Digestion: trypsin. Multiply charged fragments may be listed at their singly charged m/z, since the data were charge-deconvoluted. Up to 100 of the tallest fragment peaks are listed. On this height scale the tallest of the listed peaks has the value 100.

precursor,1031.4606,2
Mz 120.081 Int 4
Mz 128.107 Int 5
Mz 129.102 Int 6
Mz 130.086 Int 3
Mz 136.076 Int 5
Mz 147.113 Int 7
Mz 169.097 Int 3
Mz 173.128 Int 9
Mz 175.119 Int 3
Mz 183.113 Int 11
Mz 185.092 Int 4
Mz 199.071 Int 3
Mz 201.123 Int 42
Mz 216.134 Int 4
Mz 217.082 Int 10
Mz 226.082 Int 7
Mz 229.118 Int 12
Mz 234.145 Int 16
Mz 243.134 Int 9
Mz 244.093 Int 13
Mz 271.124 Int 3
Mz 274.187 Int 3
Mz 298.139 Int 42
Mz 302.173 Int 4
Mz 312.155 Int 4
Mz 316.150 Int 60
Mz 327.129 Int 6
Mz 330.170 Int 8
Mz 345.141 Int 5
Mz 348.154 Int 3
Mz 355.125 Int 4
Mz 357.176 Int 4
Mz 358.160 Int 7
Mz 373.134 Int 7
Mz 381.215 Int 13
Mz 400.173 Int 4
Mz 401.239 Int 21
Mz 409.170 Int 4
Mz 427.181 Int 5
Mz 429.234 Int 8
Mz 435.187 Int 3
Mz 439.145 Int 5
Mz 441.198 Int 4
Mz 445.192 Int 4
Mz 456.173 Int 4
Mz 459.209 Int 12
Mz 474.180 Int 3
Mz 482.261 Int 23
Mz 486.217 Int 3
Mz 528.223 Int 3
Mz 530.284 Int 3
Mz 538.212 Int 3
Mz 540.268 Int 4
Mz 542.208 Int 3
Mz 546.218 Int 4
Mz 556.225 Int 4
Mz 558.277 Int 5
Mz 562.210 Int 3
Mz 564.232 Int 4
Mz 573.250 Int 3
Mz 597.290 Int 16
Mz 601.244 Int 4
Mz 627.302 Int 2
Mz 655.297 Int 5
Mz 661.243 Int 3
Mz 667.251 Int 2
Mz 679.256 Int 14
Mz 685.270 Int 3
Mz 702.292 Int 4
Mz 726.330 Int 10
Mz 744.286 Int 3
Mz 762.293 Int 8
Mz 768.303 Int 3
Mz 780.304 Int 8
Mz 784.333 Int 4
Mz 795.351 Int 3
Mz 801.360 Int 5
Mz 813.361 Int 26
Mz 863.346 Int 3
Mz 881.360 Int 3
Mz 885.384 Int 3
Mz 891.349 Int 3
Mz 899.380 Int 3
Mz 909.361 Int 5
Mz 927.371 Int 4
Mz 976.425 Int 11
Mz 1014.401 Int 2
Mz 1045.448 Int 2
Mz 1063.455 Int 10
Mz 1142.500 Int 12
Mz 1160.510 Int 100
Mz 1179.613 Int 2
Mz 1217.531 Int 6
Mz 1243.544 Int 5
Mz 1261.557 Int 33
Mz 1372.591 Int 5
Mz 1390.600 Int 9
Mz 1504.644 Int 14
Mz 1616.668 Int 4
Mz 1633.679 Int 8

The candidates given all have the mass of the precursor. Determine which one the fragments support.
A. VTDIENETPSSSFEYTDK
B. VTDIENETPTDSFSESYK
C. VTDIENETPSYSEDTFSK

Pick C, VTDIENETPSYSEDTFSK.

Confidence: 0.99
What each peak is: 120.081 = imm(F), 129.102 = y1-H2O, 130.086 = y1-NH3, 136.076 = imm(Y), 147.113 = y1, 173.128 = a2, 183.113 = b2-H2O, 185.092 = int(PS), 199.071 = int(TD-H2O), 201.123 = b2, 216.134 = y2-H2O, 217.082 = int(TD), 226.082 = int(EN-H2O), 229.118 = int(DI), 234.145 = y2, 243.134 = int(IE), 244.093 = int(EN), 298.139 = b3-H2O, 316.150 = b3, 327.129 = int(NET-H2O), 345.141 = int(NET), 348.154 = int(PSY), 355.125 = int(ENE-H2O), 357.176 = int(IEN), 358.160 = int(DIE), 373.134 = int(ENE), 381.215 = y3, 401.239 = a4, 429.234 = b4, 435.187 = int(PSYS), 459.209 = int(TDIE), 474.180 = int(ENET), 482.261 = y4, 486.217 = int(IENE), 530.284 = a5, 540.268 = b5-H2O, 558.277 = b5, 564.232 = int(PSYSE), 597.290 = y5, 655.297 = b6-NH3, 679.256 = int(PSYSED), 726.330 = y6, 784.333 = b7-NH3, 795.351 = y7-H2O, 801.360 = b7, 813.361 = y7, 885.384 = b8-NH3, 976.425 = y8, 1045.448 = y9-H2O, 1063.455 = y9, 1142.500 = y10-H2O, 1160.510 = y10, 1243.544 = y11-H2O, 1261.557 = y11, 1372.591 = y12-H2O, 1390.600 = y12, 1504.644 = y13, 1616.668 = y14-NH3, 1633.679 = y14